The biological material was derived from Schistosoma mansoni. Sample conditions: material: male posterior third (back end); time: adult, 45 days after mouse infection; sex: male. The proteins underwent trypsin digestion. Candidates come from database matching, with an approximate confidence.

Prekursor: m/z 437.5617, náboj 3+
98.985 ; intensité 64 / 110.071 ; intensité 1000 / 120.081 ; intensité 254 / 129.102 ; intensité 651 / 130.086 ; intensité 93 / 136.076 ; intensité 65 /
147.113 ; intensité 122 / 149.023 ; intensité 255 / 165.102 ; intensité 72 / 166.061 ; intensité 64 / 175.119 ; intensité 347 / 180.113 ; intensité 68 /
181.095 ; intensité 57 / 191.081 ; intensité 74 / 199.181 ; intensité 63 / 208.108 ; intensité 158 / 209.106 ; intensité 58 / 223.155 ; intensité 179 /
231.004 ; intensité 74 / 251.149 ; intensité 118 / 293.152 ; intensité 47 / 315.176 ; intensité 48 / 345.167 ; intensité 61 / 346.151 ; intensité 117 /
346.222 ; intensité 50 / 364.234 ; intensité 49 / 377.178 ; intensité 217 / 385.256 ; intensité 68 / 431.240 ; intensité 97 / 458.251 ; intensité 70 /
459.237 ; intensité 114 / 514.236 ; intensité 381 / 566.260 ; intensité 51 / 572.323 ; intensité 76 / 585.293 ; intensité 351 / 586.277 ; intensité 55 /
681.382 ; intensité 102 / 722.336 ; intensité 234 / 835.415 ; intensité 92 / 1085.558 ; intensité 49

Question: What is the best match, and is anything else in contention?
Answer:
- QPHIIHAHSDR | firm

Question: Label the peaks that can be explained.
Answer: 110.071 = immonium H; 175.119 = y1; 208.108 = b2-H2O; 223.155 = internal-HI-CO; 251.149 = internal-HI; 345.167 = b3-H2O; 346.151 = b3-NH3; 364.234 = internal-HII; 377.178 = y3; 458.251 = b4-H2O; 459.237 = b4-NH3; 514.236 = y4; 572.323 = b5-NH3; 722.336 = y6; 835.415 = y7; 1085.558 = y9

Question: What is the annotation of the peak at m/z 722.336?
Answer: At m/z 722.336: y6, corresponding to the last 6 residues (HAHSDR), charge 1+.